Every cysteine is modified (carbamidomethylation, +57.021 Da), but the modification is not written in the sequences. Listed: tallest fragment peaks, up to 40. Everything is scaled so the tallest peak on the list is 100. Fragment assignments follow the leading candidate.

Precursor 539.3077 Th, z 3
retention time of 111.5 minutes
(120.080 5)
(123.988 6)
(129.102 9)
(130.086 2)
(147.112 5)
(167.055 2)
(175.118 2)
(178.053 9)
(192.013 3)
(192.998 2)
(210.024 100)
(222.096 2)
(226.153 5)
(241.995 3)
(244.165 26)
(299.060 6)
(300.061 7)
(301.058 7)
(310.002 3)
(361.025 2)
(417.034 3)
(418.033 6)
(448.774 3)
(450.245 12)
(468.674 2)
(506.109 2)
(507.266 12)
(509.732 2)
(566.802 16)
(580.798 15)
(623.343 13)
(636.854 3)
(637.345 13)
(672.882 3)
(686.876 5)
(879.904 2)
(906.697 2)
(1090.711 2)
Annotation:
- 120.08: imm F
- 129.10: y1-18
- 130.09: y1-17
- 147.11: y1
- 226.15: y2-18
- 244.17: y2
- 450.25: b7(2+)
- 507.27: b8(2+)
- 580.80: b9(2+)
- 637.35: b10(2+)
- 686.88: b11(2+)
Candidates:
  RRWALTDNFLVPK (99%)
Modifications: none; Formula: C75H118N22O18; Monoisotopic mass: 1614.8994 Da; Precursor error: +1.1 ppm; Intensity explained: 34%; Cleavages seen: 6 of 12; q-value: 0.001; Precursor neutral mass: 1614.901 Da

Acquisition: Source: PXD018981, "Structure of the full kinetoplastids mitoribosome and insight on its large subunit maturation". The study's record names Leishmania tarentolae and Trypanosoma cruzi cruzi. Digestion of the proteins employed trypsin. Mass spectrometer: Q Exactive.